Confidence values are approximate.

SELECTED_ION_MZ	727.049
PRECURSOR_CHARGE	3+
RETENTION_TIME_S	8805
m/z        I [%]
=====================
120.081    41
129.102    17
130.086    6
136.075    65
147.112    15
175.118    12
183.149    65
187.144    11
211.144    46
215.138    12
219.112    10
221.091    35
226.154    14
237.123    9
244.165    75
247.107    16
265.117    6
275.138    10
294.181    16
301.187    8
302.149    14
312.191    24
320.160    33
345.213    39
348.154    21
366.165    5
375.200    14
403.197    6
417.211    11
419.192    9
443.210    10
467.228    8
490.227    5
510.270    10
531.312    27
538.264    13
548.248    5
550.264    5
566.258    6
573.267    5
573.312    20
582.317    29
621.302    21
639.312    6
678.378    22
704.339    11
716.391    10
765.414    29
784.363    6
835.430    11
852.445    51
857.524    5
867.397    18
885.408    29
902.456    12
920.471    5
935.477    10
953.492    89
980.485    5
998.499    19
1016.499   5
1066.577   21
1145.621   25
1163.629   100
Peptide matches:
- YGVFATYTLPLTSSFSVTPK | 99%
Mods: none | Formula: C104H155N21O30 | Theoretical neutral mass: 2178.1249 Da | Bonds covered: 15 of 19 | Observed mass: 2178.125 Da | Residues the ladder does not order: Y1-G2, Y7-L9, S16-V17
Peaks accounted for: y11+ = 1163.629, y9+ = 953.492, y2+ = 244.165, Imm-Y = 136.075, LP-CO internal = 183.149, y8+ = 852.445, LP internal = 211.144, Imm-F = 120.081, y3+ = 345.213, b2+ = 221.091, b3+ = 320.160, y11++ = 582.317, b8-H2O+ = 885.408, y7+ = 765.414, y5+ = 531.312, y11-H2O+ = 1145.621, TLP internal = 312.191, y6+ = 678.378, TYT-H2O internal = 348.154, y10+ = 1066.577, b6-H2O+ = 621.302, y11-H2O++ = 573.312, b9-H2O+ = 998.499, y1-H2O+ = 129.102, TLP-H2O internal = 294.181, TY-H2O internal = 247.107, y1+ = 147.112, b3-H2O+ = 302.149, y2-H2O+ = 226.154, GVFA internal = 375.200, b5+ = 538.264, TL internal = 215.138, TL-CO internal = 187.144, FA internal = 219.112, a5+ = 510.270, y9-H2O+ = 935.477, TY-CO internal = 237.123, b4+ = 467.228, b6+ = 639.312, y1-NH3+ = 130.086, TY internal = 265.117, b7-H2O+ = 784.363, b9+ = 1016.499, TYT internal = 366.165

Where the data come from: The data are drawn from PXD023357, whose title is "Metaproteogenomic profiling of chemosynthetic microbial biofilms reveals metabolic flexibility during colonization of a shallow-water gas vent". Experimental condition: organism: microbial mat metagenome (Epsilon- and Gammaproteobacteria); material: filamentous microbial biofilm; setting: shallow-water marine gas vent, about 3 m depth; extract: total protein, Laemmli buffer and urea, in-gel trypsin digest; method: label-free nanoLC-MS/MS, C18, Q Exactive HF, data-dependent acquisition. Proteolysis: trypsin.